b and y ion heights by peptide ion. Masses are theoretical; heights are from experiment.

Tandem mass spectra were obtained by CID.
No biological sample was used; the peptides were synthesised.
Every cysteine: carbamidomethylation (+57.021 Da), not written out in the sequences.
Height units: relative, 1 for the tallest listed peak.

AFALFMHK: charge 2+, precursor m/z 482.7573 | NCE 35
147.113=0.03 y1;
219.113=0.35 b2;
284.172=0.05 y2;
290.150=0.36 b3;
338.186=0.01 y5++;
373.705=0.34 y6++;
403.234=0.08 b4;
415.212=0.12 y3;
447.239=0.26 y7++;
550.302=0.05 b5;
562.281=0.45 y4;
675.365=0.39 y5;
681.343=0.03 b6;
746.402=1.00 y6;
818.402=0.13 b7

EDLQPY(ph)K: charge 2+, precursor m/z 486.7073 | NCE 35
147.113=0.15 y1;
245.077=0.12 b2;
308.131=0.03 y4++;
358.161=0.64 b3;
364.673=0.09 y5++;
390.142=0.94 y2;
422.186=0.05 y6++;
583.272=0.02 b5;
615.254=1.00 y4;
728.338=0.21 y5;
826.302=0.27 b6

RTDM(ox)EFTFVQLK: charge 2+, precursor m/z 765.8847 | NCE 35
258.156=0.02 b2;
260.197=0.21 y2;
373.183=0.04 b3;
388.255=0.03 y3;
441.758=0.04 y7++;
449.192=0.02 b7++;
487.324=0.09 y4;
506.279=0.06 y8++;
520.218=0.08 b4;
522.726=0.35 b8++;
572.261=0.03 b9++;
579.797=0.05 y9++;
634.392=0.07 y5;
636.290=0.19 b10++;
637.310=0.08 y10++;
649.261=1.00 b5;
692.832=0.08 b11++;
735.440=0.27 y6;
796.329=0.02 b6;
882.508=0.75 y7;
897.377=0.02 b7;
1011.551=0.26 y8;
1044.446=0.04 b8;
1143.514=0.04 b9;
1158.586=0.02 y9;
1271.573=0.27 b10;
1273.613=0.05 y10;
1384.657=0.55 b11

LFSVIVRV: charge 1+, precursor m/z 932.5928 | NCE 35
274.187=0.02 y2;
348.192=0.05 b3;
373.256=0.06 y3;
447.260=0.10 b4;
486.340=0.07 y4;
560.344=0.09 b5;
585.408=0.05 y5;
659.413=0.07 b6;
672.440=0.10 y6;
815.514=1.00 b7;
819.509=0.04 y7

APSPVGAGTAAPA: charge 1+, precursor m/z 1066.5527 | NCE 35
452.250=0.01 b5;
509.272=0.02 b6;
580.309=0.05 b7;
615.310=0.01 y8;
637.330=0.02 b8;
738.378=0.08 b9;
809.415=0.18 b10;
811.431=0.10 y10;
880.452=1.00 b11;
898.463=0.06 y11;
977.505=0.02 b12;
995.516=0.02 y12

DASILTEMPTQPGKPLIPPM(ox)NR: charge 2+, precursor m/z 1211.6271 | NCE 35
630.303=1.00 y5;
730.362=0.08 b7;
743.387=0.04 y6;
781.430=0.12 y14++;
846.950=0.21 y15++;
861.402=0.17 b8;
911.471=0.04 y16++;
953.524=0.58 y8;
961.995=0.12 y17++;
1018.537=0.08 y18++;
1075.079=0.04 y19++;
1081.619=0.08 y9;
1118.595=0.12 y20++;
1138.640=0.12 y10;
1154.114=0.46 y21++;
1187.561=0.17 b11;
1235.693=0.50 y11;
1363.751=0.04 y12;
1561.852=0.46 y14;
1692.892=0.08 y15;
1792.951=0.58 b17